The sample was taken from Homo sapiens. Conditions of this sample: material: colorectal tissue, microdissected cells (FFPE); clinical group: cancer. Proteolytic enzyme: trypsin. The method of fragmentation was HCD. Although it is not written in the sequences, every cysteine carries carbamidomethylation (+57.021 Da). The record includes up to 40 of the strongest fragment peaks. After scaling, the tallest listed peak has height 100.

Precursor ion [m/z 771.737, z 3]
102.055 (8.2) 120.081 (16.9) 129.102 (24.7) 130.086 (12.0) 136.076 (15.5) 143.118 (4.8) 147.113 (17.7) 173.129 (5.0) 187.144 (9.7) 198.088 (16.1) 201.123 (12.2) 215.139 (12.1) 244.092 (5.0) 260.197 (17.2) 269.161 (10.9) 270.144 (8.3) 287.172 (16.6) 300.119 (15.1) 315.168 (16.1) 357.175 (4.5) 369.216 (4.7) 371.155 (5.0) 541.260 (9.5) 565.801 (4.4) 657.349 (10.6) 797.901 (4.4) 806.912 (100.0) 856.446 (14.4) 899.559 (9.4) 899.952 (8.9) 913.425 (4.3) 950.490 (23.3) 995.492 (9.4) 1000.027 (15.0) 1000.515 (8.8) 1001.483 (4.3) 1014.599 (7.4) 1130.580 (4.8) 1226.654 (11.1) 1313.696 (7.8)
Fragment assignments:
806.912  y15^2+
129.102  y1-H2O
950.490  y18^2+
147.113  y1
260.197  y2
287.172  a4
315.168  b4
198.088  b3-H2O
300.119  int. PSD
1000.027  y19^2+
856.446  y16^2+
201.123  int. VT
130.086  y1-NH3
1226.654  y11
657.349  y12^2+
899.559  y8
899.952  y17^2+
1313.696  y12
1014.599  y9
173.129  int. VT-CO
797.901  y15-H2O^2+
Candidates, best first: {"GTGVVTSVPSDSPDDIAALRDLK": 0.99}
Modified residues: none | Theoretical neutral mass: 2312.1860 Da | Matched intensity: 71% | Source protein: Leucine--tRNA ligase, cytoplasmic (LARS1, Q9P2J5) | Stretches of unproven order: G1-V4, P9-D11, P13-D14, I16-D21